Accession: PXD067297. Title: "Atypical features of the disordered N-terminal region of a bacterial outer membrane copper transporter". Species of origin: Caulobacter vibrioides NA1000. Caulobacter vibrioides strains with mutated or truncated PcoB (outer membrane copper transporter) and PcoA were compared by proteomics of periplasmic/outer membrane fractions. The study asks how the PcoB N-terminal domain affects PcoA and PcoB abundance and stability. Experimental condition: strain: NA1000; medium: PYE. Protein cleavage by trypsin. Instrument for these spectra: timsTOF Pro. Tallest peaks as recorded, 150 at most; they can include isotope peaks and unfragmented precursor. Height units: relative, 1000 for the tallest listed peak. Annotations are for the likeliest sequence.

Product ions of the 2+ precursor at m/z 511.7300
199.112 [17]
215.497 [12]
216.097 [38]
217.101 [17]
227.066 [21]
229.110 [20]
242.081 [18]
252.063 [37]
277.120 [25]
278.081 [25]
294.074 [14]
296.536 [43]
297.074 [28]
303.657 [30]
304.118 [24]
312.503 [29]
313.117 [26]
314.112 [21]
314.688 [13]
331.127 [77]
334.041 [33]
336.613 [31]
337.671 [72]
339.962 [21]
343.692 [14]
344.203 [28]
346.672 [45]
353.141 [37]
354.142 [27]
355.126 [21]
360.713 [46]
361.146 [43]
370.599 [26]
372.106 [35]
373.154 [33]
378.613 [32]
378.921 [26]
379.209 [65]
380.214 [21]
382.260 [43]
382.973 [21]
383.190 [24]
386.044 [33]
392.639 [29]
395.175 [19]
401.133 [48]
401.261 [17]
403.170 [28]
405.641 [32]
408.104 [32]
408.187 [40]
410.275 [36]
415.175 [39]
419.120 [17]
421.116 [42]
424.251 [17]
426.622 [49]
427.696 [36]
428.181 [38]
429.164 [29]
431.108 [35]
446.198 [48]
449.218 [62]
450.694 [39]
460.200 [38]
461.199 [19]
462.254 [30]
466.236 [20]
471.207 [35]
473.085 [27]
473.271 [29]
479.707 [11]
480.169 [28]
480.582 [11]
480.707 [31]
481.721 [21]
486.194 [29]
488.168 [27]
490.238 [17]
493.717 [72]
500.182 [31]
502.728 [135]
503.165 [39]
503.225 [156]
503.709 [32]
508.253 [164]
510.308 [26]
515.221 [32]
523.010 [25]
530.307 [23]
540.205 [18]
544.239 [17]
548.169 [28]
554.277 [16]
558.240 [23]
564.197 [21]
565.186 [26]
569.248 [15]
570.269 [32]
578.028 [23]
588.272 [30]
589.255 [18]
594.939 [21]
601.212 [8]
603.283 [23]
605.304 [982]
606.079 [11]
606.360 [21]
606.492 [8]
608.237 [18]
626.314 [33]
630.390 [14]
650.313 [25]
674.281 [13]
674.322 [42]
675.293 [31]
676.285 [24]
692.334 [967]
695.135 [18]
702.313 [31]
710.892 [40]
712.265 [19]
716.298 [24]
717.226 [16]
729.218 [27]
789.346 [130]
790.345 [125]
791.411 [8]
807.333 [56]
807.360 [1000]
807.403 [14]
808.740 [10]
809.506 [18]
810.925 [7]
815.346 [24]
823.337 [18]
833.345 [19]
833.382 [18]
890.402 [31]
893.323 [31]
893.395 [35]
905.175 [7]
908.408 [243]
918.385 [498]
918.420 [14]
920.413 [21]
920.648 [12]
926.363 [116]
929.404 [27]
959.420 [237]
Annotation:
ion	m/z
y3	379.21
y4	508.25
y5	605.30
y6	692.33
y6²⁺	346.67
y7	807.36
y8	908.41
b2	216.10
b3	331.13
y4-H2O	490.24
y5-NH3	588.27
y6-H2O	674.32
y6-H2O²⁺	337.67
y7-H2O	789.35
y7-H2O²⁺	395.18
y8-H2O	890.40
y8-NH3²⁺	446.20
b3-H2O	313.12
b4-NH3	401.13
parent-H2O²⁺	502.73
parent-NH3²⁺	503.23
int(EF)	277.12
int(DSPE)	429.16
int(SPEF)	461.20
y3+i	380.21
y7-H2O+i	790.35
Rank 1: NTDSPEFGR
Certainty: confident
Molecular formula: C42H63N13O17
From protein: Vitamin B12 receptor (CCNA_01826, A0A0H3C7I0)
Position in protein: 264-272
Precursor neutral mass: 1021.445 Da
Order not shown by the fragments: F7-R9